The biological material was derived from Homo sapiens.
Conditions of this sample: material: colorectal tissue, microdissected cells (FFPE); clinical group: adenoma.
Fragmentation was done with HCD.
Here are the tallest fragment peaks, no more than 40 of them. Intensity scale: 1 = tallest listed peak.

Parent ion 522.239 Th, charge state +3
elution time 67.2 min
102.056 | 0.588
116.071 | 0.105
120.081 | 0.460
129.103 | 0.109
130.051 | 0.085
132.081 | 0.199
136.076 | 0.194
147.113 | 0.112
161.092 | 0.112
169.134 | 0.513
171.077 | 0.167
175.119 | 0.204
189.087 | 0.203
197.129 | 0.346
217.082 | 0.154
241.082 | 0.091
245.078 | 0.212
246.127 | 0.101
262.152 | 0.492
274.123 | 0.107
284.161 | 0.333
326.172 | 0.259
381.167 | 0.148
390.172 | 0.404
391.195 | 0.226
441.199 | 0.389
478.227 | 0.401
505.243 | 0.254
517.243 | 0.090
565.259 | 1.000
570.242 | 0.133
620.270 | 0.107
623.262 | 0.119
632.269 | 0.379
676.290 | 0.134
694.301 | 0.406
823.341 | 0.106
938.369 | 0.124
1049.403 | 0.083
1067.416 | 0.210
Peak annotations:
- y1, 175.119
- y2, 262.152
- y3, 391.195
- y4, 478.227
- y5, 565.259
- y6, 694.301
- y7, 823.341
- y8, 938.369
- y9, 1067.416
- y11 2+, 632.269
- b2, 189.087
- y6-H2O, 676.290
- y9-H2O, 1049.403
- y11-H2O 2+, 623.262
- b2-H2O, 171.077
- b3-H2O, 284.161
- a2, 161.092
- int(PV-CO), 169.134
- int(PV), 197.129
- int(ES), 217.082
- int(ED), 245.078
- int(PVE), 326.172
- int(PVED), 441.199
- int(PVEDE), 570.242
- immonium E, 102.056
Sequence: STLPVEDEESSESR
Confidence: confident, 99%
Modified residues: none | Share of listed intensity explained: 74% | Species: Homo sapiens | Order not shown by the fragments: S1-T2, P4-V5